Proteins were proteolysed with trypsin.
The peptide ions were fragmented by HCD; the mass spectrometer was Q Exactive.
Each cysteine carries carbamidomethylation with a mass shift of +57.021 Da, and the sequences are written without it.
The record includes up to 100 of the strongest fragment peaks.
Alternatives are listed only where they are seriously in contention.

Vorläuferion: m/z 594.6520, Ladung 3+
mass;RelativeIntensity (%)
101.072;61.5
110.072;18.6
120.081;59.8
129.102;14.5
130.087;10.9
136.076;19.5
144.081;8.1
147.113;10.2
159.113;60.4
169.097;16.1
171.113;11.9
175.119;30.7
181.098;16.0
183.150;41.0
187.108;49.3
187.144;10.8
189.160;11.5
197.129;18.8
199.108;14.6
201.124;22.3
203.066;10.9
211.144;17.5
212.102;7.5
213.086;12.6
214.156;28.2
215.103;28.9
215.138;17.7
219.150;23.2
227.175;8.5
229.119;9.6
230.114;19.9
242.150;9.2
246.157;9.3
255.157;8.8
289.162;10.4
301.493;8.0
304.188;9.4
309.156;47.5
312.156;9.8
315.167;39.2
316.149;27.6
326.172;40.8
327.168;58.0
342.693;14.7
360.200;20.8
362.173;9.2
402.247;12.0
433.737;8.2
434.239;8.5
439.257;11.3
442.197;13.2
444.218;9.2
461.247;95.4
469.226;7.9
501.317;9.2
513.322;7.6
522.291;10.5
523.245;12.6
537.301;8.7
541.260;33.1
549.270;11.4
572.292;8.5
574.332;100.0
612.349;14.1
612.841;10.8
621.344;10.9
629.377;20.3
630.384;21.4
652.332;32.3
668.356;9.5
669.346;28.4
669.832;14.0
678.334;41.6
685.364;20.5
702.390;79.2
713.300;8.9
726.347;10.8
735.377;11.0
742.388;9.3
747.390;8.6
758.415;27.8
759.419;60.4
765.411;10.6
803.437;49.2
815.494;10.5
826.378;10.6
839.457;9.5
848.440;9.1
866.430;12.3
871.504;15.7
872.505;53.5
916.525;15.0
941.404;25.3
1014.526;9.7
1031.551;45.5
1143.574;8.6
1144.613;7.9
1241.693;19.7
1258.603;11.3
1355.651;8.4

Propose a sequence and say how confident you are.
VDPTQPIDLTQLTNAR (99%)

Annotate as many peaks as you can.
101.072 [imm Q]; 175.119 [y1+]; 187.108 [a2+]; 215.103 [b2+]; 246.157 [y2+]; 309.156 [internal PTQ-H2O]; 312.156 [b3+]; 326.172 [internal PID]; 327.168 [internal PTQ]; 342.693 [y6-H2O++]; 360.200 [y3+]; 439.257 [internal PIDL]; 442.197 [internal DPTQ]; 444.218 [y4-NH3+]; 461.247 [y4+]; 537.301 [internal PTQPI]; 541.260 [b5+]; 574.332 [y5+]; 612.349 [y11-H2O++]; 612.841 [y11-NH3++]; 621.344 [y11++]; 652.332 [internal PTQPID]; 702.390 [y6+]; 803.437 [y7+]; 866.430 [b8+]; 916.525 [y8+]; 1014.526 [y9-NH3+]; 1031.551 [y9+]; 1241.693 [y11+]
Probable second peptide in the scan: SDILEQVLNR, 2+, precursor 593.82. Ions: 203.066 [b2+]; 289.162 [y2+]; 316.149 [b3+]; 402.247 [y3+]; 501.317 [y4+]; 629.377 [y5+]; 758.415 [y6+]; 871.504 [y7+]